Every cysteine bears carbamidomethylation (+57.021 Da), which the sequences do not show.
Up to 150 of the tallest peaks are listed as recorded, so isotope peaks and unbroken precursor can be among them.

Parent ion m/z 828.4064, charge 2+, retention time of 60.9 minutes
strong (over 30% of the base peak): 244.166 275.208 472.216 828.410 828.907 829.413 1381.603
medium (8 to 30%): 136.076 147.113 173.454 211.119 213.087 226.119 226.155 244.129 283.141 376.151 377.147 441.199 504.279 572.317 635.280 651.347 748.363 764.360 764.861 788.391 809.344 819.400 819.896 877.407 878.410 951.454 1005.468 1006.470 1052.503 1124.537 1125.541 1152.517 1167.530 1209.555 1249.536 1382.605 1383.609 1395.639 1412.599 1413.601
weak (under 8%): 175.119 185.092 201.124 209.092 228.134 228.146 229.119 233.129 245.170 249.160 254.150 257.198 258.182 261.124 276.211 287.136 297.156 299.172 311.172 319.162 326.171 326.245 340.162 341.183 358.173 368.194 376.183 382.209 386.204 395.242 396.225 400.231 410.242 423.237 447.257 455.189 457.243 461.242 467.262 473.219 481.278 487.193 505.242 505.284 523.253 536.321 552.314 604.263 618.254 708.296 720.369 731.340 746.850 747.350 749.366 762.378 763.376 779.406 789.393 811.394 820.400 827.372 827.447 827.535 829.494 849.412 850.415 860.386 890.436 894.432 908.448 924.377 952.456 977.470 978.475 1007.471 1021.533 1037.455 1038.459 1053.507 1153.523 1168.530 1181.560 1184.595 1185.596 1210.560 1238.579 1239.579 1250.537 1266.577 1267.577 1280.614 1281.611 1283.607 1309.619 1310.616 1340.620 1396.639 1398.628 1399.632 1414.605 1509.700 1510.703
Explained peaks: 147.113 [y1 +K] | 275.208 [y2 +K] | 447.257 [y4 +GD] | 504.279 [y5 +G] | 651.347 [y6 +F] | 779.406 [y7 +Q] | 908.448 [y8 +E] | 1021.533 [y9 +L] | 1184.595 [y10 +Y] | 228.146 [b2 +AR] | 472.216 [b4 +ED] | 635.280 [b5 +Y] | 748.363 [b6 +L] | 877.407 [b7 +E] | 1005.468 [b8 +Q] | 1209.555 [b10 +FG] | 1266.577 [b11 +G] | 1381.603 [b12 +D] | 1509.700 [b13 +K] | 257.198 [y2-18] | 258.182 [y2-17] | 762.378 [y7-17] | 890.436 [y8-18] | 211.119 [b2-17] | 340.162 [b3-17] | 455.189 [b4-17] | 618.254 [b5-17] | 731.340 [b6-17] | 860.386 [b7-17] | 720.369 [a6] | 849.412 [a7] | 977.470 [a8] | 1181.560 [a10] | 1238.579 [a11] | 819.400 [parent-18^2+] | 819.896 [parent-17^2+] | 828.410 [parent^2+] | 244.129 [internal-DK] | 358.173 [internal-GGDK] | 377.147 [internal-FGGD] | 136.076 [imm(Y)] | 276.211 [y2 13C] | 473.219 [b4 13C] | 505.284 [y5 13C] | 749.366 [b6 13C] | 763.376 [y7-17 13C] | 820.400 [parent-17^2+ 13C] | 828.907 [parent^2+ 13C] | 829.413 [parent^2+ 13C2] | 850.415 [a7 13C] | 878.410 [b7 13C] | 978.475 [a8 13C] | 1006.470 [b8 13C] | 1007.471 [b8 13C2] | 1185.596 [y10 13C] | 1210.560 [b10 13C] | 1239.579 [a11 13C] | 1267.577 [b11 13C] | 1382.605 [b12 13C] | 1383.609 [b12 13C2] | 1510.703 [b13 13C]
Call: AREDYLEQFGGDKK [0.99]
Formula: C72H110N20O25 | Theoretical neutral mass: 1654.7951 Da | Precursor error: +1.9 ppm | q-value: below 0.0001 | Protein: Lysine 5,6-aminomutase alpha subunit (FN1863, Q8RHX7) | Position in protein: 136-149 | Species: Fusobacterium nucleatum | Precursor neutral mass: 1654.798 Da

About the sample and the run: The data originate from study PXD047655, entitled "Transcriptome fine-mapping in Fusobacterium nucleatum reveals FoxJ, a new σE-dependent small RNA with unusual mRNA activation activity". organism=Fusobacterium nucleatum subsp. nucleatum ATCC 23726. The sample: strain: ATCC 23726; material: cells; genome: NZ_CP028109.1. The digesting enzyme was trypsin. Peptides were fragmented with HCD and the spectra were recorded on Orbitrap Fusion.